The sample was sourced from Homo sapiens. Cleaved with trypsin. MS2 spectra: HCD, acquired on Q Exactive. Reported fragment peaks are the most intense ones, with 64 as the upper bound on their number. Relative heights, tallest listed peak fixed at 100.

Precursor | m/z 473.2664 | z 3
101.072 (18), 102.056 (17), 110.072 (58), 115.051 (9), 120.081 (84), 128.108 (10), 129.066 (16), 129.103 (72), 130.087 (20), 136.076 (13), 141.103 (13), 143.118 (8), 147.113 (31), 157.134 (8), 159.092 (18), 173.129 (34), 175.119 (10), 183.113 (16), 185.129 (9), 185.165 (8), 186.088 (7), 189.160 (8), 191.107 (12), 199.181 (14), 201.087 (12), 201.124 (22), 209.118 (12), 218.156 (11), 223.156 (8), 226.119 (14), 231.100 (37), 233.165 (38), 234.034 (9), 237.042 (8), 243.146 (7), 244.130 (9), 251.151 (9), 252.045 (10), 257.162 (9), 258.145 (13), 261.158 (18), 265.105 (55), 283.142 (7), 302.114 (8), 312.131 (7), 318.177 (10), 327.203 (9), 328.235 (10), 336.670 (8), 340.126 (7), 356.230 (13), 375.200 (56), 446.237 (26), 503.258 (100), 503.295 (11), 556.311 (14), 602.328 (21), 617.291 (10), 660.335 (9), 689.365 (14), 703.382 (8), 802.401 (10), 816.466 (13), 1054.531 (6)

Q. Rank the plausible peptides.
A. FLK(+114.04)IAEVGAGGNK, probability 99%

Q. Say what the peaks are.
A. 147.113 -> y1, 318.177 -> y3, 375.200 -> y4, 446.237 -> y5, 503.258 -> y6, 602.328 -> y7, 802.401 -> y9, 261.158 -> b2, 503.295 -> b3, 816.466 -> b6, 129.103 -> y1-H2O, 130.087 -> y1-NH3, 244.130 -> y2-NH3, 243.146 -> b2-H2O, 233.165 -> a2, 186.088 -> int GAG, 556.311 -> int K(+114.04)IAE, 102.056 -> Imm-E, 120.081 -> Imm-F

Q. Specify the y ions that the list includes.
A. y1, y3, y4, y5, y6, y7 and y9.

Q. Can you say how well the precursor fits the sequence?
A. The error is +3.4 ppm, given a calculated m/z of 473.2648.

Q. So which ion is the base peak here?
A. Ion: y6. m/z: 503.258. Corresponds to the last 6 residues (GAGGNK), charge 1+.

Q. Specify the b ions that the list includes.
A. b2, b3 and b6.